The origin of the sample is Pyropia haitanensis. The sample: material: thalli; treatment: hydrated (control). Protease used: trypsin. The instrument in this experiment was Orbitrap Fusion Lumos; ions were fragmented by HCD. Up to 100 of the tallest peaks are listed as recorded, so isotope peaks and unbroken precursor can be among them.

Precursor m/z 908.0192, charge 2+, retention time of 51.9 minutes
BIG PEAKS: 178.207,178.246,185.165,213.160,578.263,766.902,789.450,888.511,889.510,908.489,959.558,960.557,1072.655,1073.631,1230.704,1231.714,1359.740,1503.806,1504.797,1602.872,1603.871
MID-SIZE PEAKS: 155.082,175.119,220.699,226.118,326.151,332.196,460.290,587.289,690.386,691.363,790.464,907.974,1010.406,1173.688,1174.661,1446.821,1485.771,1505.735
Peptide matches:
- VIVGSEGTLAVVTEATLR (prob. 0.99)
Modifications: none
Formula: C79H139N21O27
Calculated mass: 1814.0149 Da
Error: +4.9 ppm
Precursor neutral mass: 1814.024 Da
Order not fixed by the main ion series: V1-I2, G4-S5, T13-E14, A15-L17
Annotation: [(175.119, "y(1)"), (460.290, "y(4)"), (690.386, "y(6)"), (789.450, "y(7)"), (888.511, "y(8)"), (959.558, "y(9)"), (1072.655, "y(10)"), (1173.688, "y(11)"), (1230.704, "y(12)"), (1359.740, "y(13)"), (1503.806, "y(15)"), (1602.872, "y(16)"), (213.160, "b(2)"), (185.165, "a(2)"), (889.510, "y(8) iso1"), (960.557, "y(9) iso1"), (1231.714, "y(12) iso1"), (1504.797, "y(15) iso1"), (1603.871, "y(16) iso1")]